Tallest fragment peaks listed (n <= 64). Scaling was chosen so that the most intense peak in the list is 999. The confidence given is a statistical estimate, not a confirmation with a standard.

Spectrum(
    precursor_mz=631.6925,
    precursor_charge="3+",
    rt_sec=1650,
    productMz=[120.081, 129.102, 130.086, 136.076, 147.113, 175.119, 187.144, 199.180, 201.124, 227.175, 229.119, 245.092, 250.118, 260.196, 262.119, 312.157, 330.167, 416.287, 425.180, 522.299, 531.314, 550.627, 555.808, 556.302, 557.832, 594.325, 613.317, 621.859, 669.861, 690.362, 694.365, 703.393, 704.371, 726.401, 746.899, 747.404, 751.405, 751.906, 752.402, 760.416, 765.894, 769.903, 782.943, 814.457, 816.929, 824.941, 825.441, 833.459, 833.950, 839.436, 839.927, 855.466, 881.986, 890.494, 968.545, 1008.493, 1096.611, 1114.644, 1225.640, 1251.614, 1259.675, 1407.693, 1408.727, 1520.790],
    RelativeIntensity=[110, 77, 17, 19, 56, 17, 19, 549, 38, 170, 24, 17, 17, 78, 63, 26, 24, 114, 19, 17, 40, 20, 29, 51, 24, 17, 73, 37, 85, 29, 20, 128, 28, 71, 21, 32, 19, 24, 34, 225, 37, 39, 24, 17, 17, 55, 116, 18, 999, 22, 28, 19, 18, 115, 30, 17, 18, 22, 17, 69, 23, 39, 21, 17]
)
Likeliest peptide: LIFNYQGERLKDGVLK
Estimated probability: 0.99
Theoretical neutral mass: 1892.0520 Da; Bonds covered: 10 of 15; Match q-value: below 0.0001; Protein: Enoyl-[acyl-carrier-protein] reductase [NADH] (Amuc_1642, B2UM18); Location: 37-52; Precursor neutral mass: 1892.056 Da; Order taken from the database: G7-K11, G13-V14
Interpreted peaks: 147.113 is y1 | 260.196 is y2 | 416.287 is y4 | 531.314 is y5 | 557.832 is y10++ | 621.859 is y11++ | 703.393 is y12++ | 760.416 is y13++ | 833.950 is y14++ | 556.302 is y14+++ | 890.494 is y15++ | 227.175 is b2 | 129.102 is y1-H2O | 130.086 is y1-NH3 | 751.405 is y13-H2O++ | 751.906 is y13-NH3++ | 824.941 is y14-H2O++ | 825.441 is y14-NH3++ | 881.986 is y15-NH3++ | 199.180 is a2 | 262.119 is internal FN | 425.180 is internal FNY | 120.081 is imm(F) | 136.076 is imm(Y) | 752.402 is y13-NH3++ 13C

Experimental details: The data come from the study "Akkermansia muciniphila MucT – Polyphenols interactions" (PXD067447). Source organism: Akkermansia muciniphila ATCC BAA-835. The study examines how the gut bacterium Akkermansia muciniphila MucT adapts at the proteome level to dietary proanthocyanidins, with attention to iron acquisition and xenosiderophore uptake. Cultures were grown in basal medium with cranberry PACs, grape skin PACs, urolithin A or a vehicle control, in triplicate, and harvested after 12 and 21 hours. Experimental condition: strain: MucT (ATCC BAA-835); material: cells; medium: basal medium; treatment: vehicle control; time: 12 h. The proteins underwent trypsin digestion. Setup: Orbitrap Exploris 480, HCD.